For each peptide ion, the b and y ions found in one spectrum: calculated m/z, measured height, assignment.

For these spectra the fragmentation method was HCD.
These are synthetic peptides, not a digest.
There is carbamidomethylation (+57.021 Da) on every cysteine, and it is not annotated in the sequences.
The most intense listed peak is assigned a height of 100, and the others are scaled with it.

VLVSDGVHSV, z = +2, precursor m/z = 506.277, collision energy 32
m/z 118.086 | h 1 | ann y1 / m/z 205.118 | h 2 | ann y2 / m/z 213.160 | h 100 | ann b2 / m/z 312.228 | h 4 | ann b3 / m/z 342.177 | h 67 | ann y3 /
m/z 399.260 | h 1 | ann b4 / m/z 400.201 | h 2 | ann y8^2+ / m/z 441.246 | h 3 | ann y4 / m/z 498.267 | h 21 | ann y5 / m/z 571.309 | h 1 | ann b6 /
m/z 613.294 | h 17 | ann y6 / m/z 700.326 | h 69 | ann y7 / m/z 799.394 | h 78 | ann y8 / m/z 894.468 | h 2 | ann b9 / m/z 912.479 | h 11 | ann y9

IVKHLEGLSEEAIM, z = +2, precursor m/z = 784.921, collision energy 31
m/z 150.058 | h 12 | ann y1 / m/z 213.160 | h 11 | ann b2 / m/z 263.142 | h 25 | ann y2 / m/z 334.180 | h 1 | ann y3 / m/z 445.777 | h 2 | ann b8^2+ /
m/z 478.314 | h 2 | ann b4 / m/z 489.293 | h 2 | ann b9^2+ / m/z 553.814 | h 14 | ann b10^2+ / m/z 591.398 | h 6 | ann b5 / m/z 618.335 | h 54 | ann b11^2+ /
m/z 653.854 | h 100 | ann b12^2+ / m/z 710.396 | h 17 | ann b13^2+ / m/z 720.440 | h 11 | ann b6 / m/z 777.462 | h 5 | ann b7 / m/z 890.546 | h 19 | ann b8 /
m/z 977.578 | h 7 | ann b9 / m/z 1106.620 | h 7 | ann b10 / m/z 1228.588 | h 1 | ann y11 / m/z 1235.663 | h 10 | ann b11 / m/z 1306.700 | h 44 | ann b12 /
m/z 1356.683 | h 2 | ann y12 / m/z 1419.784 | h 3 | ann b13

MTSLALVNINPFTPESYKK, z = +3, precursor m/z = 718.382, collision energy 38
m/z 147.113 | h 19 | ann y1 / m/z 233.095 | h 33 | ann b2 / m/z 275.208 | h 16 | ann y2 / m/z 320.127 | h 11 | ann b3 / m/z 438.271 | h 6 | ann y3 /
m/z 504.249 | h 10 | ann b5 / m/z 525.303 | h 21 | ann y4 / m/z 548.787 | h 8 | ann y9^2+ / m/z 605.809 | h 4 | ann y10^2+ / m/z 617.333 | h 8 | ann b6 /
m/z 654.346 | h 4 | ann y5 / m/z 716.401 | h 7 | ann b7 / m/z 751.398 | h 100 | ann y6 / m/z 852.446 | h 39 | ann y7 / m/z 999.515 | h 12 | ann y8 /
m/z 1096.567 | h 80 | ann y9 / m/z 1210.610 | h 28 | ann y10 / m/z 1323.694 | h 6 | ann y11 / m/z 1437.737 | h 13 | ann y12 / m/z 1536.806 | h 5 | ann y13

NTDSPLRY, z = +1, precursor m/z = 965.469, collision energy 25
m/z 418.157 | h 2 | ann b4 / m/z 548.319 | h 7 | ann y4 / m/z 635.351 | h 100 | ann y5 / m/z 750.378 | h 3 | ann y6 / m/z 784.395 | h 12 | ann b7

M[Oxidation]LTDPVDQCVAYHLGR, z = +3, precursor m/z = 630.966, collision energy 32
m/z 175.119 | h 37 | ann y1 / m/z 232.140 | h 25 | ann y2 / m/z 261.127 | h 55 | ann b2 / m/z 323.177 | h 6 | ann y5^2+ / m/z 345.224 | h 22 | ann y3 /
m/z 362.174 | h 12 | ann b3 / m/z 477.201 | h 15 | ann b4 / m/z 482.283 | h 45 | ann y4 / m/z 552.274 | h 9 | ann y9^2+ / m/z 574.254 | h 7 | ann b5 /
m/z 609.788 | h 26 | ann y10^2+ / m/z 645.347 | h 53 | ann y5 / m/z 659.322 | h 11 | ann y11^2+ / m/z 673.323 | h 7 | ann b6 / m/z 707.848 | h 91 | ann y12^2+ /
m/z 716.384 | h 100 | ann y6 / m/z 765.362 | h 13 | ann y13^2+ / m/z 815.452 | h 51 | ann y7 / m/z 815.886 | h 16 | ann y14^2+ / m/z 975.483 | h 52 | ann y8 /
m/z 1103.542 | h 19 | ann y9 / m/z 1218.568 | h 38 | ann y10 / m/z 1317.637 | h 8 | ann y11

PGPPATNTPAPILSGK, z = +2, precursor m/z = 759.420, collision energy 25
m/z 147.113 | h 2 | ann y1 / m/z 155.081 | h 7 | ann b2 / m/z 204.134 | h 4 | ann y2 / m/z 252.134 | h 4 | ann b3 / m/z 291.166 | h 10 | ann y3 /
m/z 349.187 | h 2 | ann b4 / m/z 404.250 | h 6 | ann y4 / m/z 420.224 | h 4 | ann b5 / m/z 521.272 | h 3 | ann b6 / m/z 614.387 | h 6 | ann y6 /
m/z 633.856 | h 2 | ann y13^2+ / m/z 635.315 | h 2 | ann b7 / m/z 682.383 | h 100 | ann y14^2+ / m/z 685.424 | h 1 | ann y7 / m/z 710.893 | h 12 | ann y15^2+ /
m/z 736.362 | h 4 | ann b8 / m/z 782.477 | h 11 | ann y8 / m/z 883.525 | h 4 | ann y9 / m/z 904.452 | h 5 | ann b10 / m/z 997.568 | h 4 | ann y10 /
m/z 1098.615 | h 5 | ann y11 / m/z 1114.589 | h 3 | ann b12 / m/z 1169.652 | h 2 | ann y12 / m/z 1227.673 | h 3 | ann b13 / m/z 1266.705 | h 9 | ann y13 /
m/z 1314.705 | h 1 | ann b14 / m/z 1363.758 | h 1 | ann y14

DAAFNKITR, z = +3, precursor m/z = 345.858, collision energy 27
m/z 175.119 | h 36 | ann y1 / m/z 187.071 | h 40 | ann b2 / m/z 195.129 | h 4 | ann y3^2+ / m/z 258.108 | h 3 | ann b3 / m/z 259.176 | h 6 | ann y4^2+ /
m/z 276.167 | h 53 | ann y2 / m/z 316.198 | h 44 | ann y5^2+ / m/z 389.251 | h 67 | ann y3 / m/z 389.732 | h 66 | ann y6^2+ / m/z 425.251 | h 100 | ann y7^2+ /
m/z 460.769 | h 11 | ann y8^2+ / m/z 517.346 | h 47 | ann y4 / m/z 631.389 | h 87 | ann y5 / m/z 778.457 | h 10 | ann y6

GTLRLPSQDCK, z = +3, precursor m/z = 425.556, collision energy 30
m/z 147.113 | h 17 | ann y1 / m/z 159.076 | h 23 | ann b2 / m/z 214.634 | h 8 | ann b4^2+ / m/z 271.176 | h 1 | ann b5^2+ / m/z 307.143 | h 85 | ann y2 /
m/z 319.703 | h 8 | ann b6^2+ / m/z 363.219 | h 2 | ann b7^2+ / m/z 367.661 | h 8 | ann y6^2+ / m/z 422.170 | h 21 | ann y3 / m/z 428.262 | h 40 | ann b4 /
m/z 502.253 | h 31 | ann y8^2+ / m/z 541.346 | h 27 | ann b5 / m/z 558.795 | h 100 | ann y9^2+ / m/z 609.319 | h 2 | ann y10^2+ / m/z 637.261 | h 28 | ann y5 /
m/z 725.430 | h 5 | ann b7 / m/z 734.314 | h 20 | ann y6 / m/z 847.398 | h 5 | ann y7

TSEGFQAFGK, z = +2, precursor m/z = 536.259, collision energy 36
m/z 147.113 | h 24 | ann y1 / m/z 189.087 | h 75 | ann b2 / m/z 204.134 | h 71 | ann y2 / m/z 318.130 | h 2 | ann b3 / m/z 349.187 | h 2 | ann y6^2+ /
m/z 351.203 | h 86 | ann y3 / m/z 422.240 | h 76 | ann y4 / m/z 550.298 | h 26 | ann y5 / m/z 697.367 | h 23 | ann y6 / m/z 754.388 | h 100 | ann y7 /
m/z 883.431 | h 36 | ann y8 / m/z 970.463 | h 19 | ann y9

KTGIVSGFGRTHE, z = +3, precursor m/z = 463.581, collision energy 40
m/z 148.060 | h 29 | ann y1 / m/z 230.150 | h 7 | ann b2 / m/z 285.119 | h 27 | ann y2 / m/z 287.171 | h 3 | ann b3 / m/z 293.682 | h 1 | ann b6^2+ /
m/z 300.148 | h 3 | ann y5^2+ / m/z 373.683 | h 8 | ann y6^2+ / m/z 386.167 | h 9 | ann y3 / m/z 400.255 | h 18 | ann b4 / m/z 402.193 | h 12 | ann y7^2+ /
m/z 424.237 | h 6 | ann b9^2+ / m/z 445.709 | h 26 | ann y8^2+ / m/z 495.244 | h 11 | ann y9^2+ / m/z 499.324 | h 4 | ann b5 / m/z 542.268 | h 4 | ann y4 /
m/z 551.786 | h 1 | ann y10^2+ / m/z 580.296 | h 2 | ann y11^2+ / m/z 586.356 | h 1 | ann b6 / m/z 599.290 | h 38 | ann y5 / m/z 630.820 | h 1 | ann y12^2+ /
m/z 643.377 | h 2 | ann b7 / m/z 746.358 | h 18 | ann y6 / m/z 803.379 | h 51 | ann y7 / m/z 847.467 | h 1 | ann b9 / m/z 890.411 | h 100 | ann y8 /
m/z 989.480 | h 37 | ann y9 / m/z 1102.564 | h 2 | ann y10 / m/z 1159.585 | h 1 | ann y11

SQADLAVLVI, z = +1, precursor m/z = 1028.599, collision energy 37
m/z 216.098 | h 100 | ann b2 / m/z 287.135 | h 41 | ann b3 / m/z 402.162 | h 77 | ann b4 / m/z 515.246 | h 44 | ann b5 / m/z 586.283 | h 32 | ann b6

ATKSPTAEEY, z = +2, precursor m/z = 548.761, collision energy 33
m/z 173.092 | h 14 | ann b2 / m/z 182.081 | h 100 | ann y1 / m/z 301.187 | h 4 | ann b3 / m/z 311.124 | h 6 | ann y2 / m/z 329.182 | h 2 | ann b7^2+ /
m/z 388.219 | h 12 | ann b4 / m/z 393.703 | h 15 | ann b8^2+ / m/z 458.225 | h 7 | ann b9^2+ / m/z 485.272 | h 7 | ann b5 / m/z 586.320 | h 11 | ann b6 /
m/z 657.357 | h 19 | ann b7 / m/z 709.304 | h 7 | ann y6 / m/z 786.399 | h 69 | ann b8 / m/z 796.336 | h 5 | ann y7 / m/z 915.442 | h 20 | ann b9 /
m/z 924.431 | h 14 | ann y8 / m/z 1025.479 | h 5 | ann y9

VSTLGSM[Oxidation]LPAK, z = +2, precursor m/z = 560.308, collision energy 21
m/z 147.113 | h 12 | ann y1 / m/z 187.108 | h 23 | ann b2 / m/z 218.150 | h 3 | ann y2 / m/z 288.155 | h 13 | ann b3 / m/z 315.203 | h 21 | ann y3 /
m/z 360.191 | h 3 | ann y7^2+ / m/z 401.239 | h 14 | ann b4 / m/z 416.733 | h 4 | ann y8^2+ / m/z 428.287 | h 6 | ann y4 / m/z 458.261 | h 92 | ann b5 /
m/z 467.257 | h 47 | ann y9^2+ / m/z 510.773 | h 14 | ann y10^2+ / m/z 575.322 | h 8 | ann y5 / m/z 662.354 | h 19 | ann y6 / m/z 719.376 | h 100 | ann y7 /
m/z 805.412 | h 7 | ann b8 / m/z 832.460 | h 25 | ann y8 / m/z 933.507 | h 20 | ann y9 / m/z 1020.539 | h 10 | ann y10